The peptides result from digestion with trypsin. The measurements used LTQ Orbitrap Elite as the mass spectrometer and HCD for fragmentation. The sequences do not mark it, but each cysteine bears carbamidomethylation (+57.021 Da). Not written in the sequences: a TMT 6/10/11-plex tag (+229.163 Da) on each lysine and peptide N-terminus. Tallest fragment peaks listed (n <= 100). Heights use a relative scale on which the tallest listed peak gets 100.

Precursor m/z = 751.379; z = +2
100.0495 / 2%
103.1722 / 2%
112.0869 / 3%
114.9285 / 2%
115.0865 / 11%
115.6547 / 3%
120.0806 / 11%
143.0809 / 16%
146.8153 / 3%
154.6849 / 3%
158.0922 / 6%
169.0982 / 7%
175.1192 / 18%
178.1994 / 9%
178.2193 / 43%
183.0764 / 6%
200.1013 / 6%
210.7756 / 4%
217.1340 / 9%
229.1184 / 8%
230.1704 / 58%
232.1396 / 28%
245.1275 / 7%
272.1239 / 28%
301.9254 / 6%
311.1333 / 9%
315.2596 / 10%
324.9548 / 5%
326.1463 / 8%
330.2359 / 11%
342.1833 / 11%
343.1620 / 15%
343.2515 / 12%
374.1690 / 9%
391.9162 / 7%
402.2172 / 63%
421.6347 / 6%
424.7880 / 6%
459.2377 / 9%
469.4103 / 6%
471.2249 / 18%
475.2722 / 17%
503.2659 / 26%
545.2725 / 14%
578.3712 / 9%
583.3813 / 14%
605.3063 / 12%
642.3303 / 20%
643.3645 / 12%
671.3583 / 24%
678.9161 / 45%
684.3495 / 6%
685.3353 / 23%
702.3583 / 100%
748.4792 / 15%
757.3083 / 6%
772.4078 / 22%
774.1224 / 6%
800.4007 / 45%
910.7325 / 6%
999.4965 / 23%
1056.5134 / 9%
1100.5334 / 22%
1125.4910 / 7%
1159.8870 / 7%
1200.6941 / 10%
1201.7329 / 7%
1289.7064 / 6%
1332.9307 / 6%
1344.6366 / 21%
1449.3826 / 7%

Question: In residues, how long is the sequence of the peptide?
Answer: Number of residues: 12.

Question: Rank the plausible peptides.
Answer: GDTPAEPPFEGR - confident

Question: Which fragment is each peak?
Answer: 112.0869 -> Imm-R-NH3, 120.0806 -> Imm-F, 158.0922 -> y1-NH3, 169.0982 -> int. PA, 175.1192 -> y1, 217.1340 -> int. PF-CO, 230.1704 -> whole tag, 232.1396 -> y2, 245.1275 -> int. PF, 342.1833 -> int. PPF, 374.1690 -> int. PFE, 402.2172 -> b2, 471.2249 -> int. EPPF, 475.2722 -> a3, 503.2659 -> b3, 605.3063 -> y5, 643.3645 -> a5, 671.3583 -> b5, 684.3495 -> y6-H2O, 685.3353 -> y6-NH3, 702.3583 -> y6, 772.4078 -> a6, 800.4007 -> b6, 999.4965 -> y9, 1100.5334 -> y10

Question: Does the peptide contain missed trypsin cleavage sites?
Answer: No site was missed.

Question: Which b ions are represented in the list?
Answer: b2, b3, b5 and b6.